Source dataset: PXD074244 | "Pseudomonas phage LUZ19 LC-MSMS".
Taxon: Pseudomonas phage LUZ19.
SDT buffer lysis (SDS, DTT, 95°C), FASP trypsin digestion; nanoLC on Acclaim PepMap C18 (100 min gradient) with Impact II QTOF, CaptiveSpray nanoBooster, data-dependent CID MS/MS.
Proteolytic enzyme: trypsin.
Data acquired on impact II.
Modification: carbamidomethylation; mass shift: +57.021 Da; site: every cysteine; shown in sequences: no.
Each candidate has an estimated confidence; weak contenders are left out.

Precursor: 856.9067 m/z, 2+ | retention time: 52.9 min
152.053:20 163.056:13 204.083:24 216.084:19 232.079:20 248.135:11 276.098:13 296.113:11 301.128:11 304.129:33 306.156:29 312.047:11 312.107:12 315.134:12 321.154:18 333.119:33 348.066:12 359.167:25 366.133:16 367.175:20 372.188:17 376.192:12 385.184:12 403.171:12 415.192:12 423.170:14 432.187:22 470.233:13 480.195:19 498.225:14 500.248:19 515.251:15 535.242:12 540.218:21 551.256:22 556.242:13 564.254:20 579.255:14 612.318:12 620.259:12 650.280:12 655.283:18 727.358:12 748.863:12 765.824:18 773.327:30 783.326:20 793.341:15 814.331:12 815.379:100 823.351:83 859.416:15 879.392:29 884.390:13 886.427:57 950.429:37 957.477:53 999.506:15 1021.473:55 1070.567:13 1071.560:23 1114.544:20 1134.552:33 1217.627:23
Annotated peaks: 564.254 = y4+, 879.392 = y7+, 950.429 = y8+, 1021.473 = y9+, 1134.552 = y10+, 304.129 = b3+, 432.187 = b4+, 579.255 = b5+, 886.427 = y8-CH4SO+, 1217.627 = y11-CH4SO+
Peptide matches:
  VGM(+15.99)QFLAASLDM(+15.99)NQR (prob. 99%)
Molecular formula: C71H117N21O24S2 | Precursor error: -1.9 ppm | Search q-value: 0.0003 | Precursor neutral mass: 1711.799 Da | Residues the ladder does not order: V1-M3, S9-D11, M12-R15